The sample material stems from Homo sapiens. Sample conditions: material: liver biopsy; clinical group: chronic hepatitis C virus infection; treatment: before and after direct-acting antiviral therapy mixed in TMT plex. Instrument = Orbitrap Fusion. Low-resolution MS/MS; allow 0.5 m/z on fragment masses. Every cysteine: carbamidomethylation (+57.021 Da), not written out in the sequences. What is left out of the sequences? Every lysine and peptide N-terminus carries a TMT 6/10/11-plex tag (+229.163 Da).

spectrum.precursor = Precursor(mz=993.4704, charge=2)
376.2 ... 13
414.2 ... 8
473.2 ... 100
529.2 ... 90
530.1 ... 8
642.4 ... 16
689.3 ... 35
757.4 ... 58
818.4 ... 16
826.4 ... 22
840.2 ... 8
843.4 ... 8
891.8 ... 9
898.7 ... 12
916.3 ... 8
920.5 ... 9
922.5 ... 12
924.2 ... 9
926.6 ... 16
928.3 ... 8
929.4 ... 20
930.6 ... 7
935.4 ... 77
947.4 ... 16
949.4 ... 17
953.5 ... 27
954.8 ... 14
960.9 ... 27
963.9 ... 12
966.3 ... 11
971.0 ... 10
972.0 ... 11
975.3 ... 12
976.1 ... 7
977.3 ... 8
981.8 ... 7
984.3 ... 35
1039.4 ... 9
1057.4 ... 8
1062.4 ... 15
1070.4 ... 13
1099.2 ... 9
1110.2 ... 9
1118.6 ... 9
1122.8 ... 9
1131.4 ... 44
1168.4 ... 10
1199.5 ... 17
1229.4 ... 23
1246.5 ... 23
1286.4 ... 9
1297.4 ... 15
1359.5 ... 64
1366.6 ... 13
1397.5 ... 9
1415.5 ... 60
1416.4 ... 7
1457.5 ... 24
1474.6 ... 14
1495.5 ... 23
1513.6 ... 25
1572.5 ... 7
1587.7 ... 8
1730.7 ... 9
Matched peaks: 376.2 = y1, 473.2 = y2, 689.3 = y4, 818.4 = y5, 947.4 = y6, 1062.4 = y7, 1229.4 = y8, 1457.5 = y10, 1572.5 = y11, 843.4 = y12(2+), 414.2 = b2, 529.2 = b3, 642.4 = b4, 757.4 = b5, 924.2 = b6, 1039.4 = b7, 1168.4 = b8, 1297.4 = b9, 1513.6 = b11, 929.4 = y6-18, 1131.4 = y8-98, 1246.5 = y9-98, 1359.5 = y10-98, 1474.6 = y11-98, 1587.7 = y12-98, 826.4 = b6-98, 1070.4 = b8-98, 1199.5 = b9-98, 1286.4 = b10-98, 1415.5 = b11-98, 1495.5 = b11-18, 984.3 = precursor-18(2+), 530.1 = b3 iso1, 1416.4 = b11-98 iso1
Call: ALDIDS(ph)DEESEPK
Confidence: almost certain, 99%
Modified residues: phosphorylation on S6
Formula: C75[13C]8H135N16[15N]2O35P
Calculated monoisotopic mass: 1984.9284 Da
Precursor error: -1.1 ppm
Intensity explained: 68%
Species: Homo sapiens
Measured neutral mass: 1984.926 Da